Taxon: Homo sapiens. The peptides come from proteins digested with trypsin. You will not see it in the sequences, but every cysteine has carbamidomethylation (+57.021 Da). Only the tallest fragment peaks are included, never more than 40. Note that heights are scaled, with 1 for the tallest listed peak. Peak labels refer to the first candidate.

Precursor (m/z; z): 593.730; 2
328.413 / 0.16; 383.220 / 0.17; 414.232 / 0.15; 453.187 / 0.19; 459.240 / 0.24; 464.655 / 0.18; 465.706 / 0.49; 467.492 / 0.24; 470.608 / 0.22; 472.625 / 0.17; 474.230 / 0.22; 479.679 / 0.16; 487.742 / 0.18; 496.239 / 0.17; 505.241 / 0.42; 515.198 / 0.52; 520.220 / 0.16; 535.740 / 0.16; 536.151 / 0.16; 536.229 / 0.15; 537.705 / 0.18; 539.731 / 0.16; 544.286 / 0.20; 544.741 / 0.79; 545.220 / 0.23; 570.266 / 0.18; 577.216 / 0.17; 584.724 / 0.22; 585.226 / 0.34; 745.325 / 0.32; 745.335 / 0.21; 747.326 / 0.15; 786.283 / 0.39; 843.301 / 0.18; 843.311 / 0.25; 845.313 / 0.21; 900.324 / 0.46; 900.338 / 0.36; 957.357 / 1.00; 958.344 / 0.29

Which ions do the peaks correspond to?
505.241: y4 | 786.283: y7 | 843.311: y8 | 900.324: y9 | 957.357: y10 | 745.325: y8-H3PO4 | 465.706: y11-H3PO4 2+ | 544.741: p-H3PO4 2+ | 584.724: p-H2O 2+ | 585.226: p-NH3 2+

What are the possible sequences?
TGAGGGGGS[Phospho]PCTK
Assignment confidence: 99%

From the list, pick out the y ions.
y4, y7, y8, y9 and y10.

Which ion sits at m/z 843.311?
That's y8 at m/z 843.311, in other words the last 8 residues (GGGSPCTK), charge 1+.

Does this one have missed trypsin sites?
None present.

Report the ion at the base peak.
Ion y10 is the peak at m/z 957.357: the last 10 residues (GGGGGSPCTK), charge 1+.